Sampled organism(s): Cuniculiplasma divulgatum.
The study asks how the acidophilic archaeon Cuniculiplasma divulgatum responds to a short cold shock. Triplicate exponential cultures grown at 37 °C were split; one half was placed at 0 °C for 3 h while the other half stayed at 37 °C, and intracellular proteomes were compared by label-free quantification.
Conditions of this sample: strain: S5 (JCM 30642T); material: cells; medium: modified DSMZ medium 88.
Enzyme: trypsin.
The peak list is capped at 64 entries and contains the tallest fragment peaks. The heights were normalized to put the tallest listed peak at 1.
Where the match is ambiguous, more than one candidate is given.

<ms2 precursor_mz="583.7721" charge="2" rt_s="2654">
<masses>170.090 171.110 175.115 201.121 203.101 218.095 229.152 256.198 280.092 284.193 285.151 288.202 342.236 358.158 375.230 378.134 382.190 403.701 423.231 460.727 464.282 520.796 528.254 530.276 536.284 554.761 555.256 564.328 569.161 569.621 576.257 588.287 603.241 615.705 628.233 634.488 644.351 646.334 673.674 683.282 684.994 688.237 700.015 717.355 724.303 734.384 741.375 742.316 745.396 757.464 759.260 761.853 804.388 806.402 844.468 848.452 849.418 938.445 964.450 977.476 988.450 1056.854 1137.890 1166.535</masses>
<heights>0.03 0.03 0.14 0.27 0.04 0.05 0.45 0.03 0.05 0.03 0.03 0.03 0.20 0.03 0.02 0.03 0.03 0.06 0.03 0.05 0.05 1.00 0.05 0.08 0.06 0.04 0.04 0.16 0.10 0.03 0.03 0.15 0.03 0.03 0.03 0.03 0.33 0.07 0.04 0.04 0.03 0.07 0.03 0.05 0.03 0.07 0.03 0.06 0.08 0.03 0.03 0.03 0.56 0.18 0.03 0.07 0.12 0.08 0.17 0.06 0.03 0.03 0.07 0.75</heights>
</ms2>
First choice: TTDDFTPDVR
Assignment confidence: 90%
Calculated monoisotopic mass: 1165.5251 Da
Mass error: +3.9 ppm
Matched intensity: 18%
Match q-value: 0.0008
Species: Cuniculiplasma divulgatum
Labelled peaks:
b2+ 203.101
y5-H2O++ 285.151
y6-NH3+ 717.355
y6+ 734.384
y7+ 849.418
y8+ 964.450
precursor+ 1166.535